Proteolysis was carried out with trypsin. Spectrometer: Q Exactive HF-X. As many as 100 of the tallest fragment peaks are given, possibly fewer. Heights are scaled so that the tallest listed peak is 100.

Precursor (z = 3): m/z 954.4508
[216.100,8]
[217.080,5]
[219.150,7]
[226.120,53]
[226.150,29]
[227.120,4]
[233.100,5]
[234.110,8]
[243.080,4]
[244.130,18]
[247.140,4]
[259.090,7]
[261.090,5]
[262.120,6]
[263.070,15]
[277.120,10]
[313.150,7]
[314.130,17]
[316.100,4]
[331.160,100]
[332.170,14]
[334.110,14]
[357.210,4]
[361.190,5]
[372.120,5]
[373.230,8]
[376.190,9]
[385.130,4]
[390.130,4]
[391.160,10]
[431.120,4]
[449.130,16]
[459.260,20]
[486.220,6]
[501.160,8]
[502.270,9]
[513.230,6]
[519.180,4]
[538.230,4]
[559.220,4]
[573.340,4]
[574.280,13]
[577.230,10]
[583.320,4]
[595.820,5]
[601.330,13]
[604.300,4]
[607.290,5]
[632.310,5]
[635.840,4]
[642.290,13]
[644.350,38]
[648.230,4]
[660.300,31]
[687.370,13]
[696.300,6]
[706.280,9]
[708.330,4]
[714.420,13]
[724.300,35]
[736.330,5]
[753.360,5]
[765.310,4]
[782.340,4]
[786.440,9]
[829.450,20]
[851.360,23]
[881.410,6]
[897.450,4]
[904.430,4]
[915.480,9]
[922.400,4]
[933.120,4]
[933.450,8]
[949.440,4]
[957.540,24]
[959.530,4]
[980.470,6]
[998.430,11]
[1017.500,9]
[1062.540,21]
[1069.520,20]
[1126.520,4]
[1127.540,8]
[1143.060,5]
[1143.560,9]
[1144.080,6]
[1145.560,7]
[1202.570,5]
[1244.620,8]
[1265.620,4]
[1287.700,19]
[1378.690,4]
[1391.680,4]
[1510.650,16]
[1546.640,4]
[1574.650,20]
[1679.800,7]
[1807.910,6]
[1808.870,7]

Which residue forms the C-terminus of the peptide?
Serine (S).

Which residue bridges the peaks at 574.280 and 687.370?
The peaks are 113.090 apart, matching leucine or isoleucine (L/I) with residue mass 113.084.

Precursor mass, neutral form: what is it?
2860.331 Da [(m/z − 1.00728) × 3].

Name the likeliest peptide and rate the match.
GEM[Oxidation]DKFPTFNFEDPKFEVLDKPQS [99%]

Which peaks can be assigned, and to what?
y2 234.110; y3 331.160; y4 459.260; y5 574.280; y6 687.370; y7 786.440; y8 915.480; y9 1062.540; y10^2 595.820; y11 1287.700; y11^2 644.350; y18^2 1069.520; y19^2 1143.060; b3 334.110; b4 449.130; b5 577.230; b6 724.300; b8 922.400; b13 1574.650; y2-H2O 216.100; y2-NH3 217.080; y3-H2O 313.150; y3-NH3 314.130; y8-H2O 897.450; y11-NH3^2 635.840; b3-H2O 316.100; b4-H2O 431.120; b5-CH4SO 513.230; b5-H2O 559.220; b6-CH4SO 660.300; b6-H2O 706.280; b13-CH4SO 1510.650; a6 696.300; p-CH4SO^3 933.120; internal PQ 226.120; internal DK 244.130; internal FN 262.120; internal M[Oxidation]D 263.070; internal FE 277.120; internal FEV 376.190; internal NFE 391.160; internal PKFE 502.270; internal M[Oxidation]DKF 538.230; internal PTFNF 607.290; internal PKFEVL 714.420; internal PTFNFE 736.330; p-CH4SO^3 M+1 933.450; y19^2 M+1 1143.560

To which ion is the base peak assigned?
That's y3 at m/z 331.160, in other words the last 3 residues (PQS), charge 1+.